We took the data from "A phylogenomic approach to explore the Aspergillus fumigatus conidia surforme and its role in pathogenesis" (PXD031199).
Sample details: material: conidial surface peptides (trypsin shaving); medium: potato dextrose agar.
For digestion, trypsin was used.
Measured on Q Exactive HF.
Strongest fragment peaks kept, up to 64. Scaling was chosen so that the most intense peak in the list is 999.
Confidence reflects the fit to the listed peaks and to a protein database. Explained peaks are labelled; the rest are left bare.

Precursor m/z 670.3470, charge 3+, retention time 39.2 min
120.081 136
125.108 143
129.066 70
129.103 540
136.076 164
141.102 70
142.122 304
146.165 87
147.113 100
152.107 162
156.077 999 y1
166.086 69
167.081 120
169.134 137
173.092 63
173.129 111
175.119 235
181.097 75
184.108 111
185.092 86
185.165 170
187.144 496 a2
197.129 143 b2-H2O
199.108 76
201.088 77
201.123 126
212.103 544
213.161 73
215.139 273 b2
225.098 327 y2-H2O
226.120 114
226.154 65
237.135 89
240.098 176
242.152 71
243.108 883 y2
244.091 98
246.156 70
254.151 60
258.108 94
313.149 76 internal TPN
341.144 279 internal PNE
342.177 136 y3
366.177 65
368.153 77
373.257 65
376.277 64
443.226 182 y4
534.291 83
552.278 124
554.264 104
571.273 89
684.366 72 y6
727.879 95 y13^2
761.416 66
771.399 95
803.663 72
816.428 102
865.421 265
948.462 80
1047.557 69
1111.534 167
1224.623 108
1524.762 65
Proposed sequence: LTPNEPVRSTTEIQTVSH
Estimated confidence: firm
Next best: n/a
PTMs: none
Molecular formula: C85H141N25O31
Share of listed intensity explained: 38%
Bond coverage: 7 of 17
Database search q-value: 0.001
Neutral mass: 2008.019 Da
Specificity: one end was not made by the enzyme
Order not fixed by the main ion series: L1-T2, P3-E5, P6-E12, I13-Q14